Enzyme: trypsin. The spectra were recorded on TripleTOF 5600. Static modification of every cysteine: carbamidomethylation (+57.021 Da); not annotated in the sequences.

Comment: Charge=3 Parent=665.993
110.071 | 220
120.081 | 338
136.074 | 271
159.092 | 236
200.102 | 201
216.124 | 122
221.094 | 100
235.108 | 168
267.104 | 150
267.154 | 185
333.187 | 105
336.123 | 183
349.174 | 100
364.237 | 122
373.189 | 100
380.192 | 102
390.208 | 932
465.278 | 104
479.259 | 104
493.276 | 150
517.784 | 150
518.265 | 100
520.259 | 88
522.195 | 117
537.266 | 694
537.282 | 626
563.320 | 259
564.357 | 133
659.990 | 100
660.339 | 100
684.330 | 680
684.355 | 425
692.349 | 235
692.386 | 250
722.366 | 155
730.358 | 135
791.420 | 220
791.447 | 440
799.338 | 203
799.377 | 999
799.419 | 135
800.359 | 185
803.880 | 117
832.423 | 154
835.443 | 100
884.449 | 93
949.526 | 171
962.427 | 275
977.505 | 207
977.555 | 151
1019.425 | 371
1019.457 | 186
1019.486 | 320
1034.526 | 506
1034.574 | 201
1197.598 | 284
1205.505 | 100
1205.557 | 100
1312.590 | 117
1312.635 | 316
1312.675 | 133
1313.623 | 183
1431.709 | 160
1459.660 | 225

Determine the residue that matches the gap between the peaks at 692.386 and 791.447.
The match is valine (V): gap 99.061, residue mass 99.068.

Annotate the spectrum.
333.187 -> y3+ | 390.208 -> y4+ | 537.282 -> y5+ | 684.355 -> y6+ | 799.377 -> y7+ | 962.427 -> y8+ | 1019.457 -> y9+ | 1205.557 -> y10+ | 200.102 -> b2+ | 563.320 -> b5+ | 692.386 -> b6+ | 791.447 -> b7+ | 977.505 -> b8+ | 1034.526 -> b9+ | 517.784 -> b9++ | 1197.598 -> b10+ | 1312.635 -> b11+ | 1459.660 -> b12+ | 730.358 -> b12++ | 803.880 -> b13++ | 832.423 -> b14++ | 373.189 -> y4-NH3+ | 520.259 -> y5-NH3+ | 949.526 -> a8+ | 1431.709 -> a12+ | 659.990 -> precursor-H2O+++ | 660.339 -> precursor-NH3+++ | 221.094 -> int. GY | 267.104 -> int. HE | 336.123 -> int. GYD | 364.237 -> int. LLH | 380.192 -> int. LHE | 479.259 -> int. LHEV | 493.276 -> int. LLHE | 522.195 -> int. WGYD | 110.071 -> immonium H | 120.081 -> immonium F | 136.074 -> immonium Y | 159.092 -> immonium W | 1313.623 -> b11+ M+1

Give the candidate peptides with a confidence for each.
AQLLHEVWGYDFFGGTR
Conf.: very strong, 99%

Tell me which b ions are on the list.
b2, b5, b6, b7, b8, b9, b10, b11, b12, b13 and b14.

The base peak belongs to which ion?
The signal at m/z 799.377 corresponds to y7+, namely the last 7 residues (DFFGGTR), charge 1+.

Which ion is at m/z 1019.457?
The ion observed at m/z 1019.457 is y9+. It represents the last 9 residues (GYDFFGGTR), charge 1+.

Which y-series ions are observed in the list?
y3, y4, y5, y6, y7, y8, y9 and y10.